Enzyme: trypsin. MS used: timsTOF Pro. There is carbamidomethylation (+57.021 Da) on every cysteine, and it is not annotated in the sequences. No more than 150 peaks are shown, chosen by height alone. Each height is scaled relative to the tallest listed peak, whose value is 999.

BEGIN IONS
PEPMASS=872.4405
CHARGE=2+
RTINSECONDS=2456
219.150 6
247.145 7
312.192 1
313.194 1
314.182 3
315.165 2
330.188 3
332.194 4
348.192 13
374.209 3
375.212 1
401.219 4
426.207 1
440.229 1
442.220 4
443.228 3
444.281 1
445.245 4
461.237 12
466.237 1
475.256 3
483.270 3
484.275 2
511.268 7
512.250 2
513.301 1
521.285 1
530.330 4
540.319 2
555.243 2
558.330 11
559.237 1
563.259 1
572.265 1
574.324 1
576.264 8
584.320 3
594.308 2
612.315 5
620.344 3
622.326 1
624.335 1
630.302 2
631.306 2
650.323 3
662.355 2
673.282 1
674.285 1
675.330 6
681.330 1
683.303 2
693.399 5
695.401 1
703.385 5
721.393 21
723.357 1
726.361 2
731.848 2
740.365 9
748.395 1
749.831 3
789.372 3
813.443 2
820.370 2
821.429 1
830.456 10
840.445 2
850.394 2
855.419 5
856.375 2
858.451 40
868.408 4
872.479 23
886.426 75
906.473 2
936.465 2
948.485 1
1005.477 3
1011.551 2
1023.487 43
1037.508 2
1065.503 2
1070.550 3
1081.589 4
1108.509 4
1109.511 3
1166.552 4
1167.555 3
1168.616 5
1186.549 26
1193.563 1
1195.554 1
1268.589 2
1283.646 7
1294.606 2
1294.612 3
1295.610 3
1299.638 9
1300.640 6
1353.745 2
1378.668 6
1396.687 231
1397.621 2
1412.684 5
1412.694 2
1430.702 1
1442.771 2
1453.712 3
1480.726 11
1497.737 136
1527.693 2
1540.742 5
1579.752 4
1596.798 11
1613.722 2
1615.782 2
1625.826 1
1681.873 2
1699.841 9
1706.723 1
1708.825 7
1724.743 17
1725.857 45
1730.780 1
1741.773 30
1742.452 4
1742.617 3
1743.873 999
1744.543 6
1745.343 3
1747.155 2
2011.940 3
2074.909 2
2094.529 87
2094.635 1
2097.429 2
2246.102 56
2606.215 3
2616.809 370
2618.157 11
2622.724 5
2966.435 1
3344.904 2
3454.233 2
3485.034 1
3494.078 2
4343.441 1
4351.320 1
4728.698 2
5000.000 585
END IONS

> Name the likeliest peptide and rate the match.
1) FVTPIYHPNVDEQGK (prob. 99%)

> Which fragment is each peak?
332.194 y3 | 461.237 y4 | 576.264 y5 | 675.330 y6 | 789.372 y7 | 886.426 y8 | 1023.487 y9 | 512.250 y9++ | 1186.549 y10 | 1299.638 y11 | 650.323 y11++ | 1396.687 y12 | 1497.737 y13 | 1596.798 y14 | 247.145 b2 | 348.192 b3 | 445.245 b4 | 558.330 b5 | 721.393 b6 | 858.451 b7 | 1168.616 b10 | 1283.646 b11 | 1412.684 b12 | 1540.742 b13 | 314.182 y3-H2O | 315.165 y3-NH3 | 443.228 y4-H2O | 559.237 y5-NH3 | 1005.477 y9-H2O | 1378.668 y12-H2O | 740.365 y13-H2O++ | 540.319 b5-H2O | 703.385 b6-H2O | 840.445 b7-H2O | 1579.752 b14-H2O | 219.150 a2 | 530.330 a5 | 693.399 a6 | 830.456 a7 | 1743.873 parent | 312.192 internal TPI | 374.209 internal PIY | 475.256 internal TPIY | 511.268 internal PIYH | 555.243 internal PNVDE | 683.303 internal PNVDEQ | 375.212 internal PIY M+1 | 1300.640 y11 M+1

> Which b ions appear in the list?
b2, b3, b4, b5, b6, b7, b10, b11, b12 and b13.

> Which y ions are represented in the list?
y3, y4, y5, y6, y7, y8, y9, y10, y11, y12, y13 and y14.